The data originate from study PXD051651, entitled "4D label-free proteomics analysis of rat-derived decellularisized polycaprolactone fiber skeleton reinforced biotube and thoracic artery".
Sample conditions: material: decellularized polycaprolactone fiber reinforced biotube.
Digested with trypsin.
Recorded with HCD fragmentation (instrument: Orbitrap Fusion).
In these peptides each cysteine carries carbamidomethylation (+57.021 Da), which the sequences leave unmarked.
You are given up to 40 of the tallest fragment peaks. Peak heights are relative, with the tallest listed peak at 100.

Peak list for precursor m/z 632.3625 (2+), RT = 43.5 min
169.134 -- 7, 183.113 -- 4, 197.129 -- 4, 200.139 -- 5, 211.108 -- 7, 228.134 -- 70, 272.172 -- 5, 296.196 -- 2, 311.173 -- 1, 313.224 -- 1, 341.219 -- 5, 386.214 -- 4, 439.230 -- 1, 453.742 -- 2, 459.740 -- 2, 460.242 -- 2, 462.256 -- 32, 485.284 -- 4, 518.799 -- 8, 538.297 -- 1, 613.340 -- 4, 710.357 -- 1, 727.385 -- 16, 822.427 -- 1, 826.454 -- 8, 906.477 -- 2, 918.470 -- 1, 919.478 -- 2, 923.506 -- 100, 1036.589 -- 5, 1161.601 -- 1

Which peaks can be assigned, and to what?
272.172,y2
386.214,y3
485.284,y4
613.340,y5
727.385,y6
826.454,y7
923.506,y8
462.256,y8^2+
1036.589,y9
518.799,y9^2+
228.134,b2
341.219,b3
710.357,y6-NH3
906.477,y8-NH3
453.742,y8-NH3^2+
211.108,b2-NH3
200.139,a2
313.224,a3
169.134,int. PV-CO
197.129,int. PV
311.173,int. PVN
439.230,int. PVNQ
538.297,int. PVNQV

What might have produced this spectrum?
#1 LNIPVNQVNPR (prob. 99%)

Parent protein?
Sodium/potassium-transporting ATPase subunit alpha-1 (Atp1a1, P06685), residues 648 to 658.

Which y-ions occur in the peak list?
y2, y3, y4, y5, y6, y7, y8 and y9.